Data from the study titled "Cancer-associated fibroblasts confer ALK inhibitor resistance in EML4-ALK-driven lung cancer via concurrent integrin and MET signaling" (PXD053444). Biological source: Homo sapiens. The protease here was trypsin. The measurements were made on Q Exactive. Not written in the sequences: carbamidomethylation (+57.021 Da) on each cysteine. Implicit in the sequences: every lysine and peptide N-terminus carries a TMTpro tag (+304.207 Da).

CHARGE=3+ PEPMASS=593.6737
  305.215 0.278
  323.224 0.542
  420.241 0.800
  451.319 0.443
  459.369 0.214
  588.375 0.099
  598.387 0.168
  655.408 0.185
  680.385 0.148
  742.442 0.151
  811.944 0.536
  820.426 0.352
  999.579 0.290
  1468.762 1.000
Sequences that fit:
- DFGRGLSSGFK, 99%
Chemical formula: C68[13C]14H129N17[15N]4O22 | Calculated mass: 1777.9972 Da | Bond coverage: 6 of 10 | Species: Homo sapiens | Measured neutral mass: 1777.999 Da | Stretches of unproven order: F2-R4, G5-S7
Assignments: 305.215 whole tag; 420.241 b1; 451.319 y1; 598.387 y2; 655.408 y3; 680.385 y10^2; 742.442 y4; 820.426 b5-NH3; 999.579 y7